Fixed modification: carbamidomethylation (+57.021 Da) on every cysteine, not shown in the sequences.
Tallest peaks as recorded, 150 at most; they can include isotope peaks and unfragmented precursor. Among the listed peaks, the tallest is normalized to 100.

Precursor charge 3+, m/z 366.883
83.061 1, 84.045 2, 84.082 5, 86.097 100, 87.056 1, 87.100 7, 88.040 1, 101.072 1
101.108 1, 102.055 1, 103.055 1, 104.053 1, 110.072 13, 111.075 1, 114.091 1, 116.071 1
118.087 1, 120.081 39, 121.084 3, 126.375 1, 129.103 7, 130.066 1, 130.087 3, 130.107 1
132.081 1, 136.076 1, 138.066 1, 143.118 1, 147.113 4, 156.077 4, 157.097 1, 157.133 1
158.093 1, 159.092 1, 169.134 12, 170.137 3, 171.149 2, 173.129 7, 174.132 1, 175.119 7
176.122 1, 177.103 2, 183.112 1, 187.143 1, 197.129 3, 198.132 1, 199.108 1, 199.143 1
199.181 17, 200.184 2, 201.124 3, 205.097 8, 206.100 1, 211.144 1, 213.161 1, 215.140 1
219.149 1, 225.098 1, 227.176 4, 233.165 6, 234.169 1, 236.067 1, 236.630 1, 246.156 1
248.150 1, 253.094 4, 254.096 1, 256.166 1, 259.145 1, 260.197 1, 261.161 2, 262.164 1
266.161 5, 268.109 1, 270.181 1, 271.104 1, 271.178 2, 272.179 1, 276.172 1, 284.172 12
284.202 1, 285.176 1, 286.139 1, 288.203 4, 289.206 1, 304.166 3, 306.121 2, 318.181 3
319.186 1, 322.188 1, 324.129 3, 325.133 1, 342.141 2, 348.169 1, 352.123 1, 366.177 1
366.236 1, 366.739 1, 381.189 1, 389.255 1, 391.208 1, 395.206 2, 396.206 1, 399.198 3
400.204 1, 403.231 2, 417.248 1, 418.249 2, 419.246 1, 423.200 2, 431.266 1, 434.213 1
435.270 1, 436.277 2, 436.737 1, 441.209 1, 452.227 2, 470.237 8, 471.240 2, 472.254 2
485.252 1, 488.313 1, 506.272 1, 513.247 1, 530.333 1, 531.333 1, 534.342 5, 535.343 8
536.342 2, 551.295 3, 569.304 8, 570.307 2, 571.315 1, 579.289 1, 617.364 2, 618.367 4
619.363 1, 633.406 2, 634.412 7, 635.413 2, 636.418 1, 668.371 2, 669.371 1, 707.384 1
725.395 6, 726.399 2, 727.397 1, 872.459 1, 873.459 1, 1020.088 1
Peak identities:
y1: 147.11
y2: 284.17
y3: 399.20
y4: 470.24
y5: 569.30
y6: 668.37
y7: 725.40
y8: 872.46
y8++: 436.74
b2: 227.18
b4: 431.27
b5: 530.33
y1-H2O: 129.10
y1-NH3: 130.09
y2-H2O: 266.16
y3-H2O: 381.19
y4-H2O: 452.23
y5-H2O: 551.30
y7-H2O: 707.38
a2: 199.18
internal GV: 157.10
internal VV-CO: 171.15
internal FG-CO: 177.10
internal VV: 199.14
internal FG: 205.10
internal DH-CO: 225.10
internal IF-CO: 233.17
internal DH: 253.09
internal GVV: 256.17
internal IF: 261.16
internal VVA: 270.18
internal VAD: 286.14
internal FGV: 304.17
internal IFG: 318.18
internal ADH: 324.13
internal FGVV: 403.23
internal IFGV: 417.25
internal VADH: 423.20
Imm-K-NH3: 84.08
Imm-L/I: 86.10
Imm-D: 88.04
Imm-K: 101.11
Imm-H: 110.07
Imm-F: 120.08
Imm-L/I isotope: 87.10
Imm-H isotope: 111.08
Imm-F isotope: 121.08
y1-H2O isotope: 130.11
a2 isotope: 200.18
internal FG isotope: 206.10
internal IF-CO isotope: 234.17
internal DH isotope: 254.10
internal IF isotope: 262.16
y2 isotope: 285.18
internal IFG isotope: 319.19
internal ADH isotope: 325.13
y3 isotope: 400.20
y4 isotope: 471.24
y5 isotope: 570.31
y5 2nd isotope: 571.32
y6 isotope: 669.37
y7 isotope: 726.40
y7 2nd isotope: 727.40
y8 isotope: 873.46
ID: IIFGVVADHK
Posterior probability: 99%
Formula: C52H83N13O13 | Intensity explained: 70% | Bonds covered: 8 of 9 | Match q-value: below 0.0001 | Stretches of unproven order: none

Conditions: Enzyme: trypsin. Fragmentation method: HCD.